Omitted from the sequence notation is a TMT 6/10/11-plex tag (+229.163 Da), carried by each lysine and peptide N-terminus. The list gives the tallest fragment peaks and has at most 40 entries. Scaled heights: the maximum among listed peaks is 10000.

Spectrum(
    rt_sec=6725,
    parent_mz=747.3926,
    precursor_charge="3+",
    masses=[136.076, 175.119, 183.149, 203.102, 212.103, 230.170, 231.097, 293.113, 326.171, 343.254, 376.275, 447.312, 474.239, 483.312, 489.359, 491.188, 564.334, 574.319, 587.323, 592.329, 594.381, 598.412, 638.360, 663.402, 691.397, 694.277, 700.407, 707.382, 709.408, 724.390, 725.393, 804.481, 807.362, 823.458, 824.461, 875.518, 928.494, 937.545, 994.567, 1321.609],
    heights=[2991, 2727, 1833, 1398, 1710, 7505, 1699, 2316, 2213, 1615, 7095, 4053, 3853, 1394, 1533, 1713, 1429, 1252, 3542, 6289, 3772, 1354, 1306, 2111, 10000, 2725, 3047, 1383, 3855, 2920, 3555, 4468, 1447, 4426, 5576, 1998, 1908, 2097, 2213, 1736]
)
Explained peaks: Y immonium at 136.076 | whole tag at 230.170 | int DPL at 326.171 | y1 at 376.275 | y2 at 447.312 | b2 at 474.239 | b3 at 587.323 | y3 at 594.381 | y4-H2O at 691.397 | b4 at 700.407 | y4 at 709.408 | y5-H2O at 804.481 | b7 at 928.494 | b10 at 1321.609
ID: EDLLGGNYDDPLDFAK - good
Mods: only the fixed ones
Molecular formula: C95[13C]8H156N20[15N]2O33
Theoretical neutral mass: 2239.1414 Da
Intensity explained: 50%
Cleavages seen: 9 of 15
Protein match: BRWD3 (BRWD3, Q9VC96)
Neutral mass: 2239.156 Da
Residues whose order the peaks leave open: E1-D2, G5-N7, Y8-D10, P11-L12

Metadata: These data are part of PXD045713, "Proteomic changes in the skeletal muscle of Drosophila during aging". Taxonomy: Drosophila melanogaster. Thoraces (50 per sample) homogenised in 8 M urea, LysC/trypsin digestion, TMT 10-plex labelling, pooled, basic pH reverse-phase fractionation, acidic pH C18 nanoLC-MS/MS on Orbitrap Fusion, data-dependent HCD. The sample: run type: fraction series; strain: w1118; material: thorax (skeletal muscle), male; mixed conditions: age 1 week and 8 weeks; fraction: 9. The enzyme used for digestion was trypsin. Fragmentation by HCD; spectra measured on Orbitrap Fusion.